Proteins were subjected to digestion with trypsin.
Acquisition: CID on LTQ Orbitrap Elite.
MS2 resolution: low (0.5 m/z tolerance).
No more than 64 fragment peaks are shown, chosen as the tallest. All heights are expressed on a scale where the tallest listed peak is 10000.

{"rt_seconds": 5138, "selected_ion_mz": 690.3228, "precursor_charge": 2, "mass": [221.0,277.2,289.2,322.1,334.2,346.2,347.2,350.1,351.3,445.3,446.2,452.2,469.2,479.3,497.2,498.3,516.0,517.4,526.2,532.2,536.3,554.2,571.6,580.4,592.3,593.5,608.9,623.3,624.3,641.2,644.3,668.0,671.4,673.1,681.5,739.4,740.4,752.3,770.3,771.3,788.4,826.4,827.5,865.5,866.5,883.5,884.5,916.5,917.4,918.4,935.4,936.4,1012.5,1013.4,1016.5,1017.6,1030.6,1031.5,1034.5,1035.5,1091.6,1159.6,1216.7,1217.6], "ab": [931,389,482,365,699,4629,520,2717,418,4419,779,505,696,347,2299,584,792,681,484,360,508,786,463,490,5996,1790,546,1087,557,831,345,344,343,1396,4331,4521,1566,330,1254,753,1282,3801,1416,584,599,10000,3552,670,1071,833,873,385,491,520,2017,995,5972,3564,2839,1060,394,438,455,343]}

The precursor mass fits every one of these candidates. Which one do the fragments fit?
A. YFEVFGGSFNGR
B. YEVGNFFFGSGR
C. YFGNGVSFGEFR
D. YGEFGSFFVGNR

It's D: YGEFGSFFVGNR. A count of matched b and y ions gives 6 for A, 2 for B, 4 for C and 22 for D.

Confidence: 99%
Peak labels: b2 221.0 | y2 289.2 | a3 322.1 | y3 346.2 | b3 350.1 | b3 iso1 351.3 | y4 445.3 | y4 iso1 446.2 | a4 469.2 | b4-18 479.3 | b4 497.2 | b4 iso1 498.3 | a5 526.2 | b5-18 536.3 | b5 554.2 | y10^2 580.4 | y5 592.3 | y5 iso1 593.5 | y11^2 608.9 | b6-18 623.3 | b6-18 iso1 624.3 | b6 641.2 | parent-18^2 681.5 | y6 739.4 | y6 iso1 740.4 | b7-18 770.3 | b7-18 iso1 771.3 | b7 788.4 | y7 826.4 | y7 iso1 827.5 | y8-18 865.5 | y8-17 866.5 | y8 883.5 | y8 iso1 884.5 | b8-18 917.4 | b8 935.4 | b8 iso1 936.4 | y9-18 1012.5 | y9-17 1013.4 | b9-18 1016.5 | b9-18 iso1 1017.6 | y9 1030.6 | y9 iso1 1031.5 | b9 1034.5 | b9 iso1 1035.5 | b10 1091.6 | y10 1159.6 | y11 1216.7 | y11 iso1 1217.6